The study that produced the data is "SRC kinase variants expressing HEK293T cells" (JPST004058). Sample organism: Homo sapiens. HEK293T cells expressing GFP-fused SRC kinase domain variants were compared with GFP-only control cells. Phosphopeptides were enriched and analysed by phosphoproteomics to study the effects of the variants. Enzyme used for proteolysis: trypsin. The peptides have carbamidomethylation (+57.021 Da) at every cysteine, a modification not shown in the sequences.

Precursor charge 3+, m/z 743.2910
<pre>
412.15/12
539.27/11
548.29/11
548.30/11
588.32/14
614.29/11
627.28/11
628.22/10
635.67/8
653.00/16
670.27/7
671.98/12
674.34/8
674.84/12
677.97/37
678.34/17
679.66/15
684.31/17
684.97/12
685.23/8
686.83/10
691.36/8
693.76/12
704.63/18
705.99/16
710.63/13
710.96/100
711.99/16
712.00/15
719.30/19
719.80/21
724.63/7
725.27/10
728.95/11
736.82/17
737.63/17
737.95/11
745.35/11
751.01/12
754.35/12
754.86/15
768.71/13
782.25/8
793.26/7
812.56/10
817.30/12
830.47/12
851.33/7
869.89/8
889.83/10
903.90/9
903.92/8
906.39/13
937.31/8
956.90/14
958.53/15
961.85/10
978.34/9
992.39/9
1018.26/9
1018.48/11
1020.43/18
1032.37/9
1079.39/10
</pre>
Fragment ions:
830.47	y8
958.53	y9 +Q
548.30	y10++ +H
674.34	y12++ +HD
754.35	y13++ +C
1018.26	b7
635.67	b9++ +DH
745.35	y13-H2O++
903.90	y16-H3PO4++
710.63	precursor-H3PO4+++
737.63	precursor-NH3+++
754.86	y13++ isotope
Possible identities:
1. RS(ph)S(ph)DDCHDHQTTPSLGVR	90%
Calculated mass: 2226.8515 Da
Mass error: -0.1 ppm
Intensity explained: 16%
Bond coverage: 6 of 17